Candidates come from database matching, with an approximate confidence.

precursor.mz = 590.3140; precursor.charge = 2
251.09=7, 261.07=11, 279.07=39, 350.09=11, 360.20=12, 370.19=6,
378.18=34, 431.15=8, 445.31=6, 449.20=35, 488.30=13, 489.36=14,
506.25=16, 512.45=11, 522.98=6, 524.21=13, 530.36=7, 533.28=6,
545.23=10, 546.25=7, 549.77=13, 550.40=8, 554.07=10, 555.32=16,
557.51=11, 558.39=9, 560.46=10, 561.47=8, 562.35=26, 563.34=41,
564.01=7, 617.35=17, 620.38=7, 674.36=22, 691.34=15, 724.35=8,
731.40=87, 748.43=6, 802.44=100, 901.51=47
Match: [Formyl]-HLVAGGGAGAVSR 55%
Ions assigned: 802.44 [y(10)], 731.40 [y(9)], 901.51 [y(11)], 563.34 [b(6)], 279.07 [b(2)], 449.20 [b(4)], 378.18 [b(3)], 674.36 [y(8)], 617.35 [y(7)], 506.25 [b(5)], 691.34 [b(8)], 489.36 [y(5)], 488.30 [b(5)-H2O], 360.20 [b(3)-H2O], 261.07 [b(2)-H2O], 350.09 [a(3)], 545.23 [b(6)-H2O], 560.46 [y(6)], 431.15 [b(4)-H2O], 620.38 [b(7)], 251.09 [a(2)], 748.43 [b(9)]

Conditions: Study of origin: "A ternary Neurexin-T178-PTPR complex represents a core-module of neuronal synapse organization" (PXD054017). Species listed for the study: Mus musculus and Rattus norvegicus. Sample conditions: material: brain membrane fraction; treatment: affinity purification with anti-NXPH1; method: Orbitrap Elite, CID top10. The proteins underwent trypsin digestion. Note that fragmentation was by CID. Fragment masses are of low resolution, good to about 0.5 m/z.